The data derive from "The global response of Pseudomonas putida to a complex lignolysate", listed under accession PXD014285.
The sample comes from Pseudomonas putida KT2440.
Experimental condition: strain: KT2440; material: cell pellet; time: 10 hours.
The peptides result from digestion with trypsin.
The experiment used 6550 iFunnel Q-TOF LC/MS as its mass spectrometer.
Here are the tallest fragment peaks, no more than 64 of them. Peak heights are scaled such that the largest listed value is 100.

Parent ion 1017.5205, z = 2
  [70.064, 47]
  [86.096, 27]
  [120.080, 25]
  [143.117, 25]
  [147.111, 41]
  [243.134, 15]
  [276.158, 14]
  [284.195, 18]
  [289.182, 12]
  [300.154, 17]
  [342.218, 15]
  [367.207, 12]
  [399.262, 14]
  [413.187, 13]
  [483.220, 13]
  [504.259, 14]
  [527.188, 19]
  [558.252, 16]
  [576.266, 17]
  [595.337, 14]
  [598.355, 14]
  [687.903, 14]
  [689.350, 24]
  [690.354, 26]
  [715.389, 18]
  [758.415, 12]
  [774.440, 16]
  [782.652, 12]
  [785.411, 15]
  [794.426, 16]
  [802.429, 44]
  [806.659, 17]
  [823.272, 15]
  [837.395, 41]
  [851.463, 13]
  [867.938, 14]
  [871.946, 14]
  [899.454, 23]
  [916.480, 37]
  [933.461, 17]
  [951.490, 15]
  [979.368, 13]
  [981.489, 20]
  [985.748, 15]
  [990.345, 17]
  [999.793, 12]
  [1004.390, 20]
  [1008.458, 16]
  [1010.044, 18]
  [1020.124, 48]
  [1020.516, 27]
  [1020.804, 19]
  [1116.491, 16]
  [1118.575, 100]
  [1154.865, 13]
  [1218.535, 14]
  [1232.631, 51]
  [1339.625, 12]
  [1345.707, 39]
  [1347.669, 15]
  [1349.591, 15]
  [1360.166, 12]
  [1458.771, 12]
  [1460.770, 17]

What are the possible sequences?
GIEFELLNPALADFDLEK
Probability correct: 99%

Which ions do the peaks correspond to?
[(1118.575, "y10+"), (1232.631, "y11+"), (70.064, "Imm-P"), (802.429, "b7+"), (147.111, "y1+"), (837.395, "y7+"), (1345.707, "y12+"), (916.480, "b8+"), (86.096, "Imm-L/I"), (143.117, "a2+"), (120.080, "Imm-F"), (689.350, "b6+"), (899.454, "b8-NH3+"), (300.154, "b3+"), (933.461, "y8-NH3+"), (576.266, "b5+"), (794.426, "y14++"), (774.440, "a7+"), (558.252, "b5-H2O+"), (785.411, "y14-H2O++"), (243.134, "internal IE"), (867.938, "y15++"), (276.158, "y2+"), (504.259, "y4+"), (1458.771, "y13+")]

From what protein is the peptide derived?
Ribonucleoside-diphosphate reductase (nrdA, Q88NM8), residues 265 to 282.

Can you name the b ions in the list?
b3, b5, b6, b7 and b8.

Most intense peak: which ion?
You are looking at y10+ at m/z 1118.575, which corresponds to the last 10 residues (PALADFDLEK), charge 1+.

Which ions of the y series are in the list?
y1, y2, y4, y7, y10, y11, y12, y13, y14 and y15.